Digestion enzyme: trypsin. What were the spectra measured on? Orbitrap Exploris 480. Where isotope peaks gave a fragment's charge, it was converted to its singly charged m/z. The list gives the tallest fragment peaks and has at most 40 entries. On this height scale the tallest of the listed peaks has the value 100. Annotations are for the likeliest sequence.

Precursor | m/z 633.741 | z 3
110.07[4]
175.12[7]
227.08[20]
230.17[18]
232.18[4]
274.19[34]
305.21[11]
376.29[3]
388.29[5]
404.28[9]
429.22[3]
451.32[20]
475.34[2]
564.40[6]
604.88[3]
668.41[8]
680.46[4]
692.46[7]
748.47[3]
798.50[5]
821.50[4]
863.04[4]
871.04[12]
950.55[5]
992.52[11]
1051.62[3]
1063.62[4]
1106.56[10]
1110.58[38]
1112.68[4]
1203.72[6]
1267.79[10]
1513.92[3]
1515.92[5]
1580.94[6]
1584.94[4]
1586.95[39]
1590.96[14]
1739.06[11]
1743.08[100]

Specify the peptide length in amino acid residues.
Peptide length = 8 residues.

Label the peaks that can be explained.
[(451.32, "y1"), (305.21, "cleaved tag"), (404.28, "b1"), (668.41, "b6++"), (692.46, "y3"), (564.40, "y2"), (950.55, "y5"), (1063.62, "y6"), (821.50, "y4"), (748.47, "y7++"), (376.29, "a1"), (475.34, "b3++")]

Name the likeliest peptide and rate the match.
(+304.21)-VK(+304.21)LEEQLK(+304.21)
Match probability: 99%

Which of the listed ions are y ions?
y1, y2, y3, y4, y5, y6 and y7.

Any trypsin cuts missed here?
1 skipped, after K2.